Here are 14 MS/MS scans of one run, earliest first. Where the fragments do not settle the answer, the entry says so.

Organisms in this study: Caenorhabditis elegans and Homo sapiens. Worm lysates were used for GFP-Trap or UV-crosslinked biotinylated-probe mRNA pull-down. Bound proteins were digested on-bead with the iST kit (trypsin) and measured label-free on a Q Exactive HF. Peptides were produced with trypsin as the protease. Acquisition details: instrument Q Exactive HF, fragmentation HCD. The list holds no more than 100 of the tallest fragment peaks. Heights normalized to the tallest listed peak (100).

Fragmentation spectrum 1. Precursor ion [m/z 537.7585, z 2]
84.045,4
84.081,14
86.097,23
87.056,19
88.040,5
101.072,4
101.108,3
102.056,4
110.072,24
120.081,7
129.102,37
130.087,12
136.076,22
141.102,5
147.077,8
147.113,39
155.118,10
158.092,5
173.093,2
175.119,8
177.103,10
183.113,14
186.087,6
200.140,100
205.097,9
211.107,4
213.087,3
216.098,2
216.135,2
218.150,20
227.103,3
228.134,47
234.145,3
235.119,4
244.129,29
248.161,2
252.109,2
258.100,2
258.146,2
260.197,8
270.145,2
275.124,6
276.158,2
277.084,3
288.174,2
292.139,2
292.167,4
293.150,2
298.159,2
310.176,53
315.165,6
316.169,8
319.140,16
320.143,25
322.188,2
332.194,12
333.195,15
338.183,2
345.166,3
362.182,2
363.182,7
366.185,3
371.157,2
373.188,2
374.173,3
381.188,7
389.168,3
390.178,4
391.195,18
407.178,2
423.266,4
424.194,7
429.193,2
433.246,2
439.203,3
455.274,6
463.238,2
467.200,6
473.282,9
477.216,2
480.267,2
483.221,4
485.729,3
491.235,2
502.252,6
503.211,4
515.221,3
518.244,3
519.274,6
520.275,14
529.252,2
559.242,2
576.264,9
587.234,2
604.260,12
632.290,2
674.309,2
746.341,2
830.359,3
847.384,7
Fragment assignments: y1 +Q 147.077, y2 +P 244.129, y3 +H 381.188, y4 +H 518.244, y5 +N 632.290, y6 +N 746.341, y7 +T 847.384, y7++ 424.194, b2 +NI 228.134, y2-NH3 227.103, y7-NH3 830.359, b2-NH3 211.107, a1 87.056, a2 200.140, int(NHH) 389.168, int(TNNH) 467.200, int(NNHH) 503.211, immonium Q-NH3 84.045, immonium L/I 86.097, immonium Q 101.072, immonium H 110.072
Sequences that fit: {"NITNNHHPQ": 0.99}

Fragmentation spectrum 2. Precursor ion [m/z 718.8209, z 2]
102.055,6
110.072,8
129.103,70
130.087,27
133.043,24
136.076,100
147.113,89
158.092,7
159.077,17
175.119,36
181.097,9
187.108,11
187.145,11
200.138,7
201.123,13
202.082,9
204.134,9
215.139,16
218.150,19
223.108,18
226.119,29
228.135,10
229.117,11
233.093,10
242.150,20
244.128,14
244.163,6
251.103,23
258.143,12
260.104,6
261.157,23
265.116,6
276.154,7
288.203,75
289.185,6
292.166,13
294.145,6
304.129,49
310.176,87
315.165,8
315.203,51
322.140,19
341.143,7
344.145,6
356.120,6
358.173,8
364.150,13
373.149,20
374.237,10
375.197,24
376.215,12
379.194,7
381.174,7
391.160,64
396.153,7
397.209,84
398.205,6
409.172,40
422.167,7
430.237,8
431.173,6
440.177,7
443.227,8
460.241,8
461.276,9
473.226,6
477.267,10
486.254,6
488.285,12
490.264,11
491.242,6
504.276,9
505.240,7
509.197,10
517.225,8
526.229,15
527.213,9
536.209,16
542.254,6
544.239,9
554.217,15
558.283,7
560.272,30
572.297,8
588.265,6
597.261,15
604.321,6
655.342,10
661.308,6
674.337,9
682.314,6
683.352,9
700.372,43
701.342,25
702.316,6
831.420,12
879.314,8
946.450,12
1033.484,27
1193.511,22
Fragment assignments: y1 +K 147.113, y2 +A 218.150, y3 +P 315.203, y4 +D 430.237, y5 +Q 558.283, y7 +SK[Carboxymethyl] 831.420, y8 +D 946.450, y9 +S 1033.484, y10 +C[Carbamidomethyl] 1193.511, y10++ 597.261, b3 +GSV 244.128, b8++ 440.177, y1-H2O 129.103, y1-NH3 130.087, y2-H2O 200.138, y2-NH3 201.123, b3-H2O 226.119, b8-H2O++ 431.173, int(QDP) 341.143, int(DSK[Carboxymethyl]Q) 517.225, immonium C(cam) 133.043
Sequences that fit: {"GSVC[Carbamidomethyl]SDSK[Carboxymethyl]QDPAK": 0.75}

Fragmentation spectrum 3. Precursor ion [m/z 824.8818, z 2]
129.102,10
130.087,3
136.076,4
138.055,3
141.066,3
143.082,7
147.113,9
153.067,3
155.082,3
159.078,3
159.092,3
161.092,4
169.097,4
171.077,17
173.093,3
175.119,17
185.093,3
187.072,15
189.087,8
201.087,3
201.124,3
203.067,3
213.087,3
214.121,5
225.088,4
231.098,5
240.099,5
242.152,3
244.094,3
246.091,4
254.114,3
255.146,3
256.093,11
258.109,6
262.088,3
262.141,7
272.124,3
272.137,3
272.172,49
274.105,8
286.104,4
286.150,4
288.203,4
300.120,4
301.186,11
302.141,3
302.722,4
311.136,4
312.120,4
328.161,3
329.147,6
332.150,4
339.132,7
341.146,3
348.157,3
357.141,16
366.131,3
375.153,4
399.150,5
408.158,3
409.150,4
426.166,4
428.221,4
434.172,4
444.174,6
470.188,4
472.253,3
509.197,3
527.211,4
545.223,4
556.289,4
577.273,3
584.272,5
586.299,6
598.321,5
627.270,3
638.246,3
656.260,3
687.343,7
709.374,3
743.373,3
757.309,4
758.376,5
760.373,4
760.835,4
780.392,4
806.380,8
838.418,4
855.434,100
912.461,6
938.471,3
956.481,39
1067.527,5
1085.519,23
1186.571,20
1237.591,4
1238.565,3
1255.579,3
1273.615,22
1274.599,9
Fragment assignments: y1 +R 175.119, y2 +P 272.172, y4 +AE 472.253, y5 +N 586.299, y6 +T 687.343, y7 +A 758.376, y8 +P 855.434, y8++ 428.221, y9 +T 956.481, y10 +E 1085.519, y11 +T 1186.571, y12 +S 1273.615, b2 +AD 187.072, b3 +S 274.105, b4 +T 375.153, y2-NH3 255.146, y8-NH3 838.418, y9-H2O 938.471, y10-H2O 1067.527, b3-H2O 256.093, b4-H2O 357.141, b5-H2O 444.174, b6-H2O 545.223, a2 159.078, int(AT-H2O) 155.082, int(ST-CO) 161.092, int(PA) 169.097, int(ST-H2O) 171.077, int(AT) 173.093, int(ST) 189.087, int(AE) 201.087, int(DS) 203.067, int(TE-H2O) 213.087, int(TE) 231.098, int(PATNAE) 584.272
Sequences that fit: {"ADSTSTETPATNAEPR with an M+1 precursor": 0.99}

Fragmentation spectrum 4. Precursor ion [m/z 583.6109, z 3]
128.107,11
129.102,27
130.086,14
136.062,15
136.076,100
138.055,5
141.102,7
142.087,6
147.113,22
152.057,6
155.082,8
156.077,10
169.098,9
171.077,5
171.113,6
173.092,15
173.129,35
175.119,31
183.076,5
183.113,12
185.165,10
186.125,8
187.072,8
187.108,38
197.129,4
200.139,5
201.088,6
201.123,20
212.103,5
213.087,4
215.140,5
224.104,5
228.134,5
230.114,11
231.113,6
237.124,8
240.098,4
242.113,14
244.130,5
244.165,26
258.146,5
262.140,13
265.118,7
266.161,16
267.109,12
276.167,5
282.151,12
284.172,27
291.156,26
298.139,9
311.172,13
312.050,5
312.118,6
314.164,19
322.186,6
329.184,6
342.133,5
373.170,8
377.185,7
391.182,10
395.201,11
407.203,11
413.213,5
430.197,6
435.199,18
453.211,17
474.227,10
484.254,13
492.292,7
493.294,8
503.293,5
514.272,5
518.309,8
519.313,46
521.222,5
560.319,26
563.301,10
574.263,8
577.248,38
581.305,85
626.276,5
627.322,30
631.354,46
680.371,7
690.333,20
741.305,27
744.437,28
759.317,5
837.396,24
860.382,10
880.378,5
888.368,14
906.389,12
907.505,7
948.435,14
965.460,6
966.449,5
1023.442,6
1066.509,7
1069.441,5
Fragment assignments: y1 +K 147.113, y2 +H 284.172, y3 +E 413.213, y4 +A 484.254, y5 +P 581.305, y5++ 291.156, y6 +V 680.371, b2 +EA 201.088, b7 759.317, b8 +F 906.389, b9 +Y 1069.441, y1-H2O 129.102, y1-NH3 130.086, y2-H2O 266.161, y3-H2O 395.201, y5-H2O 563.301, y5-H2O++ 282.151, b2-H2O 183.076, b3-H2O 312.118, b6-H2O 626.276, b7-H2O 741.305, b8-H2O 888.368, a2 173.092, int(PAE) 298.139, int(AK[Carboxymethyl]GD) 430.197, int(PAEH) 435.199, immonium Y 136.076
Sequences that fit: {"EAEAK[Carboxymethyl]GDFYVPAEHK": 0.70}

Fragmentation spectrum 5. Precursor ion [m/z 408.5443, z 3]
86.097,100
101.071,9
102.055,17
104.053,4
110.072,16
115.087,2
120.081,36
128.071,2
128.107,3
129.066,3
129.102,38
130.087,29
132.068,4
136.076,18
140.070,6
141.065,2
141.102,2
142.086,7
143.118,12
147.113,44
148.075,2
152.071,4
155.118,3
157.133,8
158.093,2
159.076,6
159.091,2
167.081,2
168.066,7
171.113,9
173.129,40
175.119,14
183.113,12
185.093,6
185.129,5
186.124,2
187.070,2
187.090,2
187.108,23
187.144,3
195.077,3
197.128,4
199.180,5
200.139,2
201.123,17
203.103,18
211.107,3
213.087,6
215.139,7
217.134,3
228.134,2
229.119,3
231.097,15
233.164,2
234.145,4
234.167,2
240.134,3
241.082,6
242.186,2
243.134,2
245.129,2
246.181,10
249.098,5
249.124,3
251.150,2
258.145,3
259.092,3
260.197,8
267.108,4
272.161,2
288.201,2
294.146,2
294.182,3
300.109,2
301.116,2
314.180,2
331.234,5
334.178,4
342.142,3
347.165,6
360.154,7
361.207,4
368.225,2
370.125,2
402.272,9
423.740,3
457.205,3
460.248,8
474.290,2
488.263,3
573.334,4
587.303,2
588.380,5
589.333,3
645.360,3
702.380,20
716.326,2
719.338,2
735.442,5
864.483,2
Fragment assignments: y1 +K 147.113, y2 +L 260.197, y3 +A 331.234, y4 +A 402.272, y6 +FK[Carboxymethyl] 735.442, y6++ 368.225, y7 +E 864.483, b2 +TE 231.097, y1-H2O 129.102, y1-NH3 130.087, y2-H2O 242.186, y7-H2O++ 423.740, y8-H2O++ 488.263, b2-H2O 213.087, a2 203.103, immonium L/I 86.097, immonium E 102.055, immonium F 120.081
Sequences that fit: {"TEEEFK[Carboxymethyl]AALK": 0.75}

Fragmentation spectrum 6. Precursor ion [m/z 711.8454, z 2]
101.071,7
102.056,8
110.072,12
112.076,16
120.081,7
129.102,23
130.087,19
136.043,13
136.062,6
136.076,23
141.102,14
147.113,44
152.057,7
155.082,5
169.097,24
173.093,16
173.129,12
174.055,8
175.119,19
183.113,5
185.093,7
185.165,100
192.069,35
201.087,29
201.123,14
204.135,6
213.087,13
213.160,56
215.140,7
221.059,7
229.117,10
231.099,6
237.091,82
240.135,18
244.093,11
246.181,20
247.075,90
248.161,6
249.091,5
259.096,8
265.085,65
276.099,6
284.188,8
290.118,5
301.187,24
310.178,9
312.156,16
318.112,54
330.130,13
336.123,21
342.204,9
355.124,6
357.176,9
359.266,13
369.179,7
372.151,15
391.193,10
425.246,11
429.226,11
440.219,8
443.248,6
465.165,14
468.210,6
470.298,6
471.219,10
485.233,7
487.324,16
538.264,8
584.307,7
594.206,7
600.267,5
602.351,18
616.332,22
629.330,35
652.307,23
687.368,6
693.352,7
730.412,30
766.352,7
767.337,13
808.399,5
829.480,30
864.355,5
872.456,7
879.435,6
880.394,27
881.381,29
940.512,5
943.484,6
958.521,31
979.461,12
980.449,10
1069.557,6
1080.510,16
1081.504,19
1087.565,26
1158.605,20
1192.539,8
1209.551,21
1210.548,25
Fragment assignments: y1 +K 147.113, y2 +V 246.181, y3 +I 359.266, y4 +Q 487.324, y5 +D 602.351, y6 +Q 730.412, y7 +V 829.480, y8 +E 958.521, y9 +E 1087.565, y10 +A 1158.605, b2 +M[Dioxidation]T 265.085, b3 +A 336.123, b4 +E 465.165, b5 +E 594.206, y1-H2O 129.102, y1-NH3 130.087, y4-NH3 470.298, y8-H2O 940.512, y9-H2O 1069.557, b2-H2O 247.075, b3-H2O 318.112, a1 136.043, a2 237.091, int(AEE) 330.130, int(EVQ) 357.176, int(QDQ) 372.151, int(VQDQ) 471.219, int(QDQI) 485.233, immonium Q 101.071, immonium E 102.056
Sequences that fit: {"M[Dioxidation]TAEEVQDQIVK": 0.85}

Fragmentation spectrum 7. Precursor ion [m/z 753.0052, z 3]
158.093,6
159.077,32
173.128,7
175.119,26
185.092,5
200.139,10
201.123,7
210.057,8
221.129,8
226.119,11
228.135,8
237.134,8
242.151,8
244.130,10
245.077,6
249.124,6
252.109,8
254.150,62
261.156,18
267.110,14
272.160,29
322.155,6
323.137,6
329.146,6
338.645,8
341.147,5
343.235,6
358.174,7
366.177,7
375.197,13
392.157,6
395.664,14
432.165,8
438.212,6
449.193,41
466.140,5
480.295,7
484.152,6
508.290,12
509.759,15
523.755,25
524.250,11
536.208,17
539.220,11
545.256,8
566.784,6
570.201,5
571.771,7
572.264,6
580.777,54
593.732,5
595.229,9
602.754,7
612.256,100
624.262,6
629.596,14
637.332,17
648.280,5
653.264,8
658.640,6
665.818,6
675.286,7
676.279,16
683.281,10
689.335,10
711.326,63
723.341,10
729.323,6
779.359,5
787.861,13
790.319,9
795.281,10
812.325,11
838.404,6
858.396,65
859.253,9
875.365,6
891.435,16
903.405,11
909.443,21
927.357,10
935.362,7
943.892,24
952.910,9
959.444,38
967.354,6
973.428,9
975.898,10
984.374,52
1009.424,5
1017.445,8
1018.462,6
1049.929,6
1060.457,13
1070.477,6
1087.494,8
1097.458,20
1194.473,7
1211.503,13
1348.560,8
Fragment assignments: y2 +NK 261.156, y4 +C[Carbamidomethyl]N[Deamidated] 536.208, y5 +F 683.281, y6 +E 812.325, y7 +D 927.357, y8 +G 984.374, y9 +I 1097.458, y10 +N 1211.503, y11 +H 1348.560, y15++ 875.365, y16++ +H 943.892, y19+++ +SLV 729.323, b2 +AS 159.077, b3 +L 272.160, b5 +VH 508.290, b6 +E 637.332, b8 +NS 838.404, b9 +A 909.443, b10++ +H 523.755, b11++ +N 580.777, b14++ +IGD 723.341, b15++ +E 787.861, y2-NH3 244.130, y3-H2O 358.174, y8-NH3 967.354, y10-NH3 1194.473, b3-H2O 254.150, b9-H2O 891.435, b11-H2O++ 571.771, b11-NH3++ 572.264, b15-NH3++ 779.359, a5 480.295, int(VHE) 366.177
Sequences that fit: {"ASLVHENSAHNIGDEFC[Carbamidomethyl]N[Deamidated]NK": 0.95}

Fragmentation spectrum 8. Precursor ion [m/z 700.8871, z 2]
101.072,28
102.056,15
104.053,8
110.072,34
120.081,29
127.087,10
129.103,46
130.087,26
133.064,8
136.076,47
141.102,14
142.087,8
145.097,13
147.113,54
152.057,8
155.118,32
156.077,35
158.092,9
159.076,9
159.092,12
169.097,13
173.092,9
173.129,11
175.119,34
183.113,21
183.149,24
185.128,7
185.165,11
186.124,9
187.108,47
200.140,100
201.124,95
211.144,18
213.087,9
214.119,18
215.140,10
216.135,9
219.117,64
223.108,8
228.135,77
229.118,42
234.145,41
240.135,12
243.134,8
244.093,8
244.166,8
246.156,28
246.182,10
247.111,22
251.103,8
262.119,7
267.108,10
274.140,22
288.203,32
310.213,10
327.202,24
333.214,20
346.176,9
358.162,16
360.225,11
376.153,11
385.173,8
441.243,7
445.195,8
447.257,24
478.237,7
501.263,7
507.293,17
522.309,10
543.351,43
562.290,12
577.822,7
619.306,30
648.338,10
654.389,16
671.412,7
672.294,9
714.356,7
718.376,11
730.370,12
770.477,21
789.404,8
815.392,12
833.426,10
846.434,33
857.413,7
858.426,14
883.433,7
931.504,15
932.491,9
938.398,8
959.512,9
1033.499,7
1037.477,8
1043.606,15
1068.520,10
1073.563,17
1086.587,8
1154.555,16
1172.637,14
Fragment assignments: y1 +K 147.113, y2 +S 234.145, y3 +V 333.214, y5 +PI 543.351, y6 +Q 671.412, y7 +V 770.477, y9 +SK[Carboxymethyl] 1043.606, y9++ 522.309, y10 +E 1172.637, b2 +DL 229.118, b3 +E 358.162, b4 +S 445.195, b6 +K[Carboxymethyl]V 730.370, b7 +Q 858.426, b8++ +P 478.237, y1-H2O 129.103, y1-NH3 130.087, y2-H2O 216.135, y6-NH3 654.389, y6-H2O++ 327.202, y10-H2O++ 577.822, a2 201.124, int(PIV) 310.213, immonium Q 101.072, immonium E 102.056
Sequences that fit: {"DLESK[Carboxymethyl]VQPIVSK": 0.75}

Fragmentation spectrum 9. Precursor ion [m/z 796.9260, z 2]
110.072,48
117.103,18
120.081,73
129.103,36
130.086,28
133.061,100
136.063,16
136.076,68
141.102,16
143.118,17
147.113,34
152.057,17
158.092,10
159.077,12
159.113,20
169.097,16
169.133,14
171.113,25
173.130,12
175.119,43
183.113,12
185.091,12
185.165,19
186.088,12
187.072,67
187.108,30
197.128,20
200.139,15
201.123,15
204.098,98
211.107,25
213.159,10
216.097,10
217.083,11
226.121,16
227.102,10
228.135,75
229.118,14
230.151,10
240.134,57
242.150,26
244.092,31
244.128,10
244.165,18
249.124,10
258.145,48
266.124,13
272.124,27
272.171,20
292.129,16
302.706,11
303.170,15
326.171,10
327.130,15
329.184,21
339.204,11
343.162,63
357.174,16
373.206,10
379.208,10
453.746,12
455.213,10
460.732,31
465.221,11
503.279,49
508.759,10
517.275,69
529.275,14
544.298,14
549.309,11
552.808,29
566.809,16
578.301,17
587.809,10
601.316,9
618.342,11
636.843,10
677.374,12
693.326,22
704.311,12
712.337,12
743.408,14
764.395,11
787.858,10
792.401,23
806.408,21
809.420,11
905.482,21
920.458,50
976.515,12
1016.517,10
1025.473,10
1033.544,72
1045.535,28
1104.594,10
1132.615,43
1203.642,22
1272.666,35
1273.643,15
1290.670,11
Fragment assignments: y1 +N 133.061, y2 +A 204.098, y3 +V 303.170, b2 +VQ 228.135, b3 +D 343.162, b7 792.401, b8 +Q 920.458, b8++ 460.732, b9 +L 1033.544, b9++ 517.275, b10 +V 1132.615, b10++ 566.809, b11 +A 1203.642, b12 +S 1290.670, y2-H2O 186.088, y2-NH3 187.072, b2-NH3 211.107, b9-NH3 1016.517, b9-NH3++ 508.759, b12-H2O 1272.666, b12-NH3 1273.643, b12-H2O++ 636.843, a2 200.139, int(VAS-H2O) 240.134, int(VAS) 258.145, int(ASVA) 329.184, int(QDI) 357.174, int(HQL) 379.208, int(QAHQ) 465.221, immonium H 110.072
Sequences that fit: {"VQDIQAHQLVASVAN": 0.99}

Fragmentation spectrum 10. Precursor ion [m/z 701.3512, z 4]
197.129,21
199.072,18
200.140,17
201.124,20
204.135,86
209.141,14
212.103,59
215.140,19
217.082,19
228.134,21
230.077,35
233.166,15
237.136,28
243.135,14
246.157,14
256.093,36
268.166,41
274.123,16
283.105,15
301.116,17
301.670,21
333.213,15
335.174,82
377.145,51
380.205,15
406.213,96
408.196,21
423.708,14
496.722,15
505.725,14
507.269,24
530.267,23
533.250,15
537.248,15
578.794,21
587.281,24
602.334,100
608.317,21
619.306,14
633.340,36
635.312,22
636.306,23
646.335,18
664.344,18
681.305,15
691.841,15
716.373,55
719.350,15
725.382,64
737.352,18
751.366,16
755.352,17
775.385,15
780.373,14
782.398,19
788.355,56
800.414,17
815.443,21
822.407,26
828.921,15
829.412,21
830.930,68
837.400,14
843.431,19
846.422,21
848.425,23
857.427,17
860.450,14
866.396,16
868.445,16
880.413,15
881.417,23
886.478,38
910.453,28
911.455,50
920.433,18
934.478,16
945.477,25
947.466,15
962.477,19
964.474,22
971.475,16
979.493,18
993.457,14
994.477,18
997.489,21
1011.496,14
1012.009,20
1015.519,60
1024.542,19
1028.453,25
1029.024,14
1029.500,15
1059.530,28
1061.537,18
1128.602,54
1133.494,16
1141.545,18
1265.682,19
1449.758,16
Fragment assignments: y2 +GK 204.135, y3 +M 335.174, y4 +A 406.213, y6 +PV 602.334, y6++ 301.670, y7 +N 716.373, y8 +V 815.443, y9 +A 886.478, y10 +E 1015.519, y11 +L 1128.602, y12 +H 1265.682, y12++ 633.340, y14 +PS 1449.758, y14++ 725.382, y15++ +N 782.398, y16++ +P 830.930, y19++ +TM[Oxidation]L 1011.496, y24+++ 843.431, b7 681.305, b8 +V 780.373, b9 +T 881.417, b10 +M[Oxidation] 1028.453, b11 +L 1141.545, b16++ 837.400, y16-NH3++ 822.407, b3-H2O 256.093, b10-H2O++ 505.725, int(PV) 197.129, int(SE-H2O) 199.072, int(VT) 201.124, int(VH-CO) 209.141, int(PN) 212.103, int(LE-CO) 215.140, int(SE) 217.082, int(VH) 237.136, int(LE) 243.135, int(PVA) 268.166, int(EGN-H2O) 283.105, int(EGN) 301.116, int(PNPSH) 533.250, int(PSHLEA) 635.312, int(PNPSHL) 646.335
Sequences that fit: {"GSEGNVHVTM[Oxidation]LPNPSHLEAVNPVAMGK with an M+1 precursor": 0.99}

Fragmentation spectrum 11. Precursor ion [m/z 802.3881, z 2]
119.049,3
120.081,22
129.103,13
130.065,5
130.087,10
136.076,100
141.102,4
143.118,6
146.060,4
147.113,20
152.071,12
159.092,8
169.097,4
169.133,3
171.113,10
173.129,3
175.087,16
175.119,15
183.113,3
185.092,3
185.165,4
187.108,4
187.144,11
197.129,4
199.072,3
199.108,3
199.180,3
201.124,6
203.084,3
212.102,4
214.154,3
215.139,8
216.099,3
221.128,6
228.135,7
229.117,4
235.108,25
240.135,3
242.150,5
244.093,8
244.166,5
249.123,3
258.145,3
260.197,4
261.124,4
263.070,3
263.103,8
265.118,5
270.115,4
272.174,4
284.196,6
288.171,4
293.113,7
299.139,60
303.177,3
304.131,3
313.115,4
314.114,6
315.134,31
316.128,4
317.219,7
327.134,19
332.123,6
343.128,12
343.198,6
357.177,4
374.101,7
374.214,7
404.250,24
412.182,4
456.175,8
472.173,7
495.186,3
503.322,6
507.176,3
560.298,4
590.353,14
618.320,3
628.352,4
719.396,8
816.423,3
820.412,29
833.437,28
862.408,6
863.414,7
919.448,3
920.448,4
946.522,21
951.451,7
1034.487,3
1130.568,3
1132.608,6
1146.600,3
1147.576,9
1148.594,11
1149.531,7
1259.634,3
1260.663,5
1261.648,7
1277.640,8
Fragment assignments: y1 +K 147.113, y2 +I 260.197, y3 +G 317.219, y4 +S 404.250, y5 +V 503.322, y6 +S 590.353, y7 +E 719.396, y8 +N 833.437, y9 +L 946.522, y10 +W[Oxidation] 1148.594, y11 +E 1277.640, b2 +YY 327.134, b3 +E 456.175, y1-H2O 129.103, y1-NH3 130.087, y11-H2O 1259.634, a2 299.139, int(GI-CO) 143.118, int(SV-H2O) 169.097, int(GI) 171.113, int(SV) 187.108, int(NE-CO) 216.099, int(LN) 228.135, int(SGI-H2O) 240.135, int(NE) 244.093, int(SGI) 258.145, int(YE-CO) 265.118, int(YE) 293.113, int(EW[Oxidation]-CO) 304.131, int(EW[Oxidation]-H2O) 314.114, int(EW[Oxidation]) 332.123, int(LNE) 357.177, int(YEW[Oxidation]) 495.186, immonium Y 136.076, immonium W 159.092
Sequences that fit: {"YYEW[Oxidation]LNESVSGIK": 0.75}

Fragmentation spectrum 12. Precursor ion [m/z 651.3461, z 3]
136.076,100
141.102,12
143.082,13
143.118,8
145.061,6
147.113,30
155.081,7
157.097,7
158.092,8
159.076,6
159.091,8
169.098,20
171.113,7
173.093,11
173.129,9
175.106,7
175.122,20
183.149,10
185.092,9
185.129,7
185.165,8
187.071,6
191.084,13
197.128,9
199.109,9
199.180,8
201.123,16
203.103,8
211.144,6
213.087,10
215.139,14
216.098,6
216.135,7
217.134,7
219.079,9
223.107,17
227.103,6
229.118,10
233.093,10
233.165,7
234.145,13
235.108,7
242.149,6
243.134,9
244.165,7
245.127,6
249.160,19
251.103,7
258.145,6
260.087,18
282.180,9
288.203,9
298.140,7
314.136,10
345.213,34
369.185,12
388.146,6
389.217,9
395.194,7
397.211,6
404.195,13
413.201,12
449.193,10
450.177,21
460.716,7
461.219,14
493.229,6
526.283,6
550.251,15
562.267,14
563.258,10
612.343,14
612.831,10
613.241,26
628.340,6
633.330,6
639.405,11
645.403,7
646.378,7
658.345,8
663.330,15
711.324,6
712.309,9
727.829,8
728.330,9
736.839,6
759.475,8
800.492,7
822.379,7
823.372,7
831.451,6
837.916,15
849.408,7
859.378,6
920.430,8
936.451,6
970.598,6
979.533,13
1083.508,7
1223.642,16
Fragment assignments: y1 +K 147.113, y5++ 216.135, y7 +SK 646.378, y10 +GFE 979.533, y12 +PF 1223.642, b2 +TT 203.103, b2-H2O 185.092, a2 175.106
Sequences that fit: {"TTPDTVIPFGFESKIGGGK with an M+1 precursor": 0.50}

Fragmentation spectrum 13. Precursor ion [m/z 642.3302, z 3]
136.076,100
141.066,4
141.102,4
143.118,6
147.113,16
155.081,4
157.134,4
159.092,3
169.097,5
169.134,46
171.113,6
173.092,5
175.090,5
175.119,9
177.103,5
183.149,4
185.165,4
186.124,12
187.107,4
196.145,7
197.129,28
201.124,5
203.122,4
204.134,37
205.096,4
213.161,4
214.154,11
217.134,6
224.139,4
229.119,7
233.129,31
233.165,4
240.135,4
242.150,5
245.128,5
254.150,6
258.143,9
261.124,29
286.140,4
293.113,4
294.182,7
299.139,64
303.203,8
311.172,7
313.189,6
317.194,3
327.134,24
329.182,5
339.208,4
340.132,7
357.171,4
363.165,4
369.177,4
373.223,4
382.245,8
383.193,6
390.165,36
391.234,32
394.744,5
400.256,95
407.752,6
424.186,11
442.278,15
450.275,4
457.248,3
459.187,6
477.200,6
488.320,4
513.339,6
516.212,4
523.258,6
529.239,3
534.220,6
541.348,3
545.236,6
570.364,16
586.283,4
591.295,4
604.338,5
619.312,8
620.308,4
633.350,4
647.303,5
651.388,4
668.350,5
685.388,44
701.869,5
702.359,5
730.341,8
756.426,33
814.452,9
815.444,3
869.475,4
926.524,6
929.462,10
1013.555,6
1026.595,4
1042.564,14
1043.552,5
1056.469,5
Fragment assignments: y1 +K 147.113, y2 +G 204.134, y3 +V 303.203, y4 +P 400.256, y5 +L 513.339, y6 +G 570.364, y7 +N[Deamidated] 685.388, y8 +A 756.426, y10 +GL 926.524, y11 +S 1013.555, y14++ +PYE 701.869, b2 +YY 327.134, b3 +P 424.186, b4 +V 523.258, b5 +P 620.308, b9 1056.469, y2-H2O 186.124, y2-NH3 187.107, y4-H2O 382.245, a2 299.139, int(GL-CO) 143.118, int(PV-CO) 169.134, int(GL) 171.113, int(PV) 197.129, int(YP-CO) 233.129, int(SGL-H2O) 240.135, int(GLA) 242.150, int(PVG) 254.150, int(SGL) 258.143, int(YP) 261.124, int(N[Deamidated]GL) 286.140, int(YE) 293.113, int(PVP) 294.182, int(SGLA) 329.182, int(N[Deamidated]GLP) 383.193, int(PYE) 390.165, int(YPVP) 457.248, int(PYES) 477.200, int(PYESG) 534.220, int(PYESGL) 647.303, immonium Y 136.076
Sequences that fit: {"YYPVPYESGLAN[Deamidated]GLPVGK": 0.99}

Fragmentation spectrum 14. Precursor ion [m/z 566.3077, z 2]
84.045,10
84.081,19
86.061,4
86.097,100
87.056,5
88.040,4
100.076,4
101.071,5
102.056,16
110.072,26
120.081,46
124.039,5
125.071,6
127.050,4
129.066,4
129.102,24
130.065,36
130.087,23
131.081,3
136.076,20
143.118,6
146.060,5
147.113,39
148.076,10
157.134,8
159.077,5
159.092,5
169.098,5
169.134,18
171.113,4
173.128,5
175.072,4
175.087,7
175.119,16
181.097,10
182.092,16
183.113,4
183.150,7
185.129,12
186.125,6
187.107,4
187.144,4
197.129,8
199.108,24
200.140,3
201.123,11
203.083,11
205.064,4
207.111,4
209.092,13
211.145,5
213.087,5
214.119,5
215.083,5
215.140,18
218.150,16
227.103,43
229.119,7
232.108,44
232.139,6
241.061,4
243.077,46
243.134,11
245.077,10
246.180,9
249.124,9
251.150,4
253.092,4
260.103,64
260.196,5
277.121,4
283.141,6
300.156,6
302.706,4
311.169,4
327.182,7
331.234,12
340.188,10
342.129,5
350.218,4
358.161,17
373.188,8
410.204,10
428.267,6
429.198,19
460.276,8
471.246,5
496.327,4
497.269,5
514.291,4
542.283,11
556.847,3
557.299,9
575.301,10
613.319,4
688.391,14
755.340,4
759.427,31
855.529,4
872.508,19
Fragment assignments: y1 +K 147.113, y2 +A 218.150, y3 +L 331.234, y4 +E 460.276, y5 +D 575.301, y6 +L 688.391, y7 +A 759.427, y8 +I 872.508, b2 +GW[Oxidation] 260.103, b3 +I 373.188, y1-H2O 129.102, y1-NH3 130.087, y2-H2O 200.140, y2-NH3 201.123, a2 232.108, int(ALD) 300.156, int(LDE) 358.161, int(ALDE) 429.198, int(LDEL) 471.246, immonium E-H2O 84.045, immonium K-NH3 84.081, immonium L/I 86.097, immonium D 88.040, immonium E 102.056, immonium W 159.092
Sequences that fit: {"GW[Oxidation]IALDELAK": 0.75}